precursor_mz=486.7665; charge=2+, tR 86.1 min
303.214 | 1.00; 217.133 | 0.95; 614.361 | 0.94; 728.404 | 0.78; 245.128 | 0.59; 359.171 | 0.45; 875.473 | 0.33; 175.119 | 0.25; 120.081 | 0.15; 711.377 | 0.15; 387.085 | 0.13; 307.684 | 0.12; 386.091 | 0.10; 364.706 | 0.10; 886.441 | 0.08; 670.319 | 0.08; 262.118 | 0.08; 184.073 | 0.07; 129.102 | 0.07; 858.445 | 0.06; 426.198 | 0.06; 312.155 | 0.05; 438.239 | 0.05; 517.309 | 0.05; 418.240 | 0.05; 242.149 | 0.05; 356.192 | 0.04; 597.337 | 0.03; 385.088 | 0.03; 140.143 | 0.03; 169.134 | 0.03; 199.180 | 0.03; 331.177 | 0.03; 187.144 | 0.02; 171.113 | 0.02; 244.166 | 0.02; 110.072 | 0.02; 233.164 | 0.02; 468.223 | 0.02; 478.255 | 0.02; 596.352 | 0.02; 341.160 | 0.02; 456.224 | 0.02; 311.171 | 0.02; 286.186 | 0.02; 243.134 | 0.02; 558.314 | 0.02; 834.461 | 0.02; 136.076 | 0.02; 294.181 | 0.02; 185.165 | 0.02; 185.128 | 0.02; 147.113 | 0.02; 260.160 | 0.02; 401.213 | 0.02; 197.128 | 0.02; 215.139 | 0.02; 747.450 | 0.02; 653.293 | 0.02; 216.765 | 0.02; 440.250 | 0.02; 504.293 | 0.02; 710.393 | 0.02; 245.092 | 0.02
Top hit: PFNPVDKR
Conf.: confident
Mods: none
Chemical formula: C44H69N13O12
Error: -0.4 ppm
Intensity explained: 87%
Bonds covered: 7 of 7
Residues the ladder does not order: none
Ion assignments: 120.081 = imm. F | 169.134 = int(PV-CO) | 175.119 = y1 | 197.128 = int(PV) | 217.133 = a2 | 245.128 = b2 | 262.118 = int(FN) | 286.186 = y2-NH3 | 303.214 = y2 | 307.684 = y5 2+ | 311.171 = int(NPV) | 312.155 = int(PVD) | 331.177 = a3 | 341.160 = b3-H2O | 356.192 = y6-NH3 2+ | 359.171 = b3 | 364.706 = y6 2+ | 401.213 = y3-NH3 | 418.240 = y3 | 426.198 = int(NPVD) | 438.239 = y7 2+ | 440.250 = int(PVDK) | 456.224 = b4 | 478.255 = precursor-NH3 2+ | 517.309 = y4 | 596.352 = y5-H2O | 597.337 = y5-NH3 | 614.361 = y5 | 653.293 = b6-NH3 | 670.319 = b6 | 710.393 = y6-H2O | 711.377 = y6-NH3 | 728.404 = y6 | 858.445 = y7-NH3 | 875.473 = y7

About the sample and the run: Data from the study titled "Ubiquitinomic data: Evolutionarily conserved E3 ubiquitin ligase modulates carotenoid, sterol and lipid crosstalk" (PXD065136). The sample originates from Phaffia rhodozyma. Sample details: strain: CBS 6938; genotype: wild type; material: cells; time: 12 h culture; extract: K-ε-GG ubiquitin remnant peptide enrichment. The proteins were cleaved with trypsin. Data were collected with HCD fragmentation on Q Exactive HF-X.